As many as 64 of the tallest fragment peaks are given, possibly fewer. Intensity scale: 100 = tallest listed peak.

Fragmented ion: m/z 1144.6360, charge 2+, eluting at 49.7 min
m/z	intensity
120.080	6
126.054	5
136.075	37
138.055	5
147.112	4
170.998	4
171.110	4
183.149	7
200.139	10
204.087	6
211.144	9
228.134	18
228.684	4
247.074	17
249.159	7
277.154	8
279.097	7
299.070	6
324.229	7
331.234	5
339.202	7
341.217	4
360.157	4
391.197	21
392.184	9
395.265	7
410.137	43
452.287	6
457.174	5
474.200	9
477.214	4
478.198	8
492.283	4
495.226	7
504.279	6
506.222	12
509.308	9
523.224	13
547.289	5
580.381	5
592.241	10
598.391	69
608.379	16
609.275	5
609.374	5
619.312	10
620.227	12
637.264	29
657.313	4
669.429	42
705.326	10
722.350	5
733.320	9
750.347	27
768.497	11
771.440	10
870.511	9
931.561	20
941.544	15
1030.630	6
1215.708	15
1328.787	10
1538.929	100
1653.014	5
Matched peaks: 147.112: y1 +K | 331.234: y3 +AL | 598.391: y6 +PGL | 669.429: y7 +A | 768.497: y8 +V | 931.561: y9 +Y | 1030.630: y10 +V | 1215.708: y12 +AN | 1328.787: y13 +L | 1538.929: y15 +PI | 247.074: b2 +MD | 410.137: b3 +Y | 523.224: b4 +L | 637.264: b5 +N | 750.347: b6 +I | 733.320: b6-NH3 | 495.226: a4 | 722.350: a6 | 183.149: int IP-CO | 200.139: int LN-CO | 211.144: int IP | 228.134: int LN | 249.159: int YL-CO | 277.154: int YL | 279.097: int DY | 324.229: int IPI | 339.202: int APGL | 341.217: int LNI | 391.197: int YLN | 392.184: int DYL | 395.265: int PILA | 452.287: int PGLAL | 504.279: int YLNI | 506.222: int DYLN | 509.308: int PILAN | 608.379: int PILANV | 136.075: immonium Y
Candidate peptides:
#1 MDYLNIPILANVYVAPGLALK: confident, 99%
Error: -3.3 ppm; Share of listed intensity explained: 78%; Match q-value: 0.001; Observed mass: 2287.257 Da

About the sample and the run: Digestion protease: trypsin. The peptide ions were fragmented by HCD; the mass spectrometer was Q Exactive HF.